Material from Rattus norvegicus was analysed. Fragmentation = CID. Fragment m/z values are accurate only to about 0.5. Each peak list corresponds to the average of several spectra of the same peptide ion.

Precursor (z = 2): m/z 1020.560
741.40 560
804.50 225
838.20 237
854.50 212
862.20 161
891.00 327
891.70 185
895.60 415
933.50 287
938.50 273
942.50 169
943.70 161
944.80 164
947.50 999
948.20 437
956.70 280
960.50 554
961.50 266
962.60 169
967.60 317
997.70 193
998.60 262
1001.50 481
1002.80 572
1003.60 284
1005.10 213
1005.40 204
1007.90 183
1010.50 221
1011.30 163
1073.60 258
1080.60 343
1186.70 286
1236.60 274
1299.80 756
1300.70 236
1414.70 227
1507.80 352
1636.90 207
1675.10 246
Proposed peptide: HLDFLDILLGVRDESGIK
Reliability: secure
Calculated mass: 2039.1051 Da; Protein's organism: Rattus norvegicus
Ions assigned:
804.50,y7
960.50,y9
1073.60,y10
1186.70,y11
1299.80,y12
1414.70,y13
838.20,y15++
895.60,y16++
741.40,b6
854.50,b7
967.60,b8
1080.60,b9
1236.60,b11
1507.80,b13
1636.90,b14
891.00,b16++
947.50,b17++
942.50,y9-H2O
961.50,y9 isotope
1300.70,y12 isotope